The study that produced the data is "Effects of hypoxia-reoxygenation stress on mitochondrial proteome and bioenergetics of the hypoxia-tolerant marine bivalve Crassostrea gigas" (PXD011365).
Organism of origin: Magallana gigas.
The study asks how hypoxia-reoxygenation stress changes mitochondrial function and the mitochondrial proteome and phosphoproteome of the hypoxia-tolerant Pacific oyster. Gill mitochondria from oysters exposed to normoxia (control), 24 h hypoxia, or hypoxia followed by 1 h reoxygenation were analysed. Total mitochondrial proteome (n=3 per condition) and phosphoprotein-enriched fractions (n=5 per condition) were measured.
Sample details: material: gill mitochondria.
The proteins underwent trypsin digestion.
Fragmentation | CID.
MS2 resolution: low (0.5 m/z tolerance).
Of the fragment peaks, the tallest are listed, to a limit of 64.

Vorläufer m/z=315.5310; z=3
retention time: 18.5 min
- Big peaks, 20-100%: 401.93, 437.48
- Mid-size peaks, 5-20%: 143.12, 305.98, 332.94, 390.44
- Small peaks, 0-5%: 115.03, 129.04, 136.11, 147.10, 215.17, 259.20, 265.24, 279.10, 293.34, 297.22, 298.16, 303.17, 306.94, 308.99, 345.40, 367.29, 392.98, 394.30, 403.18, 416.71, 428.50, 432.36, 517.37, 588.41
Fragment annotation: 401.93 [y7++]; 437.48 [y8++]; 143.12 [b2]; 115.03 [a2]; 392.98 [y7-H2O++]; 345.40 [y6++]; 588.41 [y5]; 517.37 [y4]
Proposed peptides:
- AALTALKEK (confidence 99%)
Chemical formula: C42H77N11O13
Calculated monoisotopic mass: 943.5702 Da
Cleavages seen: 5 of 8
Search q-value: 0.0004
Neutral mass: 943.571 Da
Residues whose order the peaks leave open: L6-K9